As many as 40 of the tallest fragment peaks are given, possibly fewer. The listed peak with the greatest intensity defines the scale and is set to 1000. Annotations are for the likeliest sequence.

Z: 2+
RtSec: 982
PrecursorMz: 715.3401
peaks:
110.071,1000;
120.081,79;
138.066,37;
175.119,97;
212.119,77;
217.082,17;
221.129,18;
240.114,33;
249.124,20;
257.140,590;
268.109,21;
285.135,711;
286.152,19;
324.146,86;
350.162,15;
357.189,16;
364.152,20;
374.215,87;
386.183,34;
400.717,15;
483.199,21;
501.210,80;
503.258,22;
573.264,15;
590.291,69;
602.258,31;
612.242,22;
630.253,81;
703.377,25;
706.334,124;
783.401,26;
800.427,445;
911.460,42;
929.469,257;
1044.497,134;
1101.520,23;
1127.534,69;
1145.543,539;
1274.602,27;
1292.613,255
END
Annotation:
175.119	y1 +R
374.215	y3 +AQ
503.258	y4 +E
590.291	y5 +S
703.377	y6 +I
800.427	y7 +P
400.717	y7²⁺
929.469	y8 +E
1044.497	y9 +D
1145.543	y10 +T
1292.613	y11 +F
285.135	b2 +HF
386.183	b3 +T
501.210	b4 +D
630.253	b5 +E
286.152	y2-NH3
357.189	y3-NH3
783.401	y7-NH3
911.460	y8-H2O
1127.534	y10-H2O
1274.602	y11-H2O
483.199	b4-H2O
612.242	b5-H2O
257.140	a2
602.258	a5
706.334	precursor-H2O²⁺
217.082	int TD
221.129	int FT-CO
249.124	int FT
364.152	int FTD
110.071	H immonium
120.081	F immonium
Rank 1: HFTDEPISEAQR
Posterior probability: 0.99
Also possible: nothing close
Mods: none; Elemental formula: C61H92N18O22; Matched intensity: 94%; Order not shown by the fragments: A10-Q11

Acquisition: The proteins had been digested by trypsin. Peptide fragmentation: HCD.